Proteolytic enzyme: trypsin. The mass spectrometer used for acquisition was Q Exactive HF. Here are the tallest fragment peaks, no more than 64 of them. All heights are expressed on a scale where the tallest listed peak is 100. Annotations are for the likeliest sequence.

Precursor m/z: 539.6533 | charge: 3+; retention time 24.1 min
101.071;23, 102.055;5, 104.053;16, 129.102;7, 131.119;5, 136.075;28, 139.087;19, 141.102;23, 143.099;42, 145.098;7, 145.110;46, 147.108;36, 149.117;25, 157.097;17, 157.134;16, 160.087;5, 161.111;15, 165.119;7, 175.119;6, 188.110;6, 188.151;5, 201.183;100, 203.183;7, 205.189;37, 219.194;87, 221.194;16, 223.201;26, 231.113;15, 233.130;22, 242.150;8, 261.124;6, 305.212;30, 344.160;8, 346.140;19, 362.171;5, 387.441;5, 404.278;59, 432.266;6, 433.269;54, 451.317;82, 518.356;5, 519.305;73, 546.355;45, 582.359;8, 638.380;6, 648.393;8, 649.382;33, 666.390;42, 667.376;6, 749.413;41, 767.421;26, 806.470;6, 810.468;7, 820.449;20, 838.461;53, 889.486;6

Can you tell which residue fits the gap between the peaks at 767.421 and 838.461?
Observed difference: 71.040. Matching residue: alanine (A). Residue mass: 71.037.

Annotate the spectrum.
| m/z | ion |
|---|---|
| 451.317 | y1 +K[iTRAQ8plex] |
| 404.278 | b1 +[iTRAQ8plex]-V |
| 519.305 | b2 +D |
| 767.421 | b4 +FT |
| 838.461 | b5 +A |
| 648.393 | y3-H2O |
| 649.382 | y3-NH3 |
| 749.413 | b4-H2O |
| 820.449 | b5-H2O |
| 638.380 | a3 |
| 810.468 | a5 |
| 101.071 | imm Q |
| 305.212 | whole tag |

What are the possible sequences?
[iTRAQ8plex]-VDFTAIQSK[iTRAQ8plex], 98%

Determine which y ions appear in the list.
y1.

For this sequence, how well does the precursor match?
The expected m/z is 539.6538, making the error -0.9 ppm.

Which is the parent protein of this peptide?
Microtubule-associated protein (A0A3Q1GRS1), residues 560 to 568; number of other genes with the same peptide: 2.